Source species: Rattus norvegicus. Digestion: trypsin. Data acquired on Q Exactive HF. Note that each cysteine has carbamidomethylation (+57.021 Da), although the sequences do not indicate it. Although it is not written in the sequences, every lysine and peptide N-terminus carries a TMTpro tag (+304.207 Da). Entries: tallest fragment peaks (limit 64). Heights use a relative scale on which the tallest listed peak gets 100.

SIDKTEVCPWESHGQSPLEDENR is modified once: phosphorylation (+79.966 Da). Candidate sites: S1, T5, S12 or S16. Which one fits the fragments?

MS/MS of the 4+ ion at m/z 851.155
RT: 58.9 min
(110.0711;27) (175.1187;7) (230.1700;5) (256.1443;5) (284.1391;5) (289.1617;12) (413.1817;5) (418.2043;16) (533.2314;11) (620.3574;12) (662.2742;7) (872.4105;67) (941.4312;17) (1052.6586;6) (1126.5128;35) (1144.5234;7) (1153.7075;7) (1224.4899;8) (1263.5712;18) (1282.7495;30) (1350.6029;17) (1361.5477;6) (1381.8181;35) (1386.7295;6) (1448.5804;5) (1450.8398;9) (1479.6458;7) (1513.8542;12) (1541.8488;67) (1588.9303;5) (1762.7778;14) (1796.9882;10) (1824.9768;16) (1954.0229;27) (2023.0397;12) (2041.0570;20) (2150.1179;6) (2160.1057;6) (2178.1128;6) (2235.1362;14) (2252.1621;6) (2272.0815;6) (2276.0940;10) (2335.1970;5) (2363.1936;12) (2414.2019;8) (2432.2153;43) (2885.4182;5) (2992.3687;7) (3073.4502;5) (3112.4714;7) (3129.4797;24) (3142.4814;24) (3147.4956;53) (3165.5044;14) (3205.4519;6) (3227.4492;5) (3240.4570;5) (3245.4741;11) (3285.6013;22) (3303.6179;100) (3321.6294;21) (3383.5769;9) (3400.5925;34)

Agreement with b12 at 2041.0570, b14 at 2235.1362 and b15 at 2363.1936 is found for S16 but not for S12. Compatible with b6 at 1282.7495, b7 at 1381.8181 and b8 at 1541.8488: S16. Not compatible: T5. Placement on S16 fits b6 at 1282.7495, b7 at 1381.8181 and b8 at 1541.8488; placement on S1 does not. With the modification at S16, the peptide reads SIDKTEVCPWESHGQS[Phospho]PLEDENR.

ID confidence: high, 99%
Peak assignments:
1541.8488	b8
872.4105	y7
2432.2153	b16-98
1381.8181	b7
1126.5128	y10-98
1282.7495	b6
1954.0229	b11
110.0711	immonium H
2041.0570	b12
1263.5712	y11-98
941.4312	y8-98
1350.6029	y12-98
418.2043	y3
1824.9768	b10
2235.1362	b14
1762.7778	y15-98
2363.1936	b15
289.1617	y2
2023.0397	b12-18
620.3574	b3
1513.8542	a8
533.2314	y4
1796.9882	a10
1224.4899	y10
662.2742	y5
2992.3687	y22-18
1479.6458	y13-98
1153.7075	b5
175.1187	y1
2178.1128	b13
2150.1179	a13
1052.6586	b4
2160.1057	b13-18
1361.5477	y11
284.1391	PW internal
256.1443	PW-28 internal
1448.5804	y12
2335.1970	a15
413.1817	PWE internal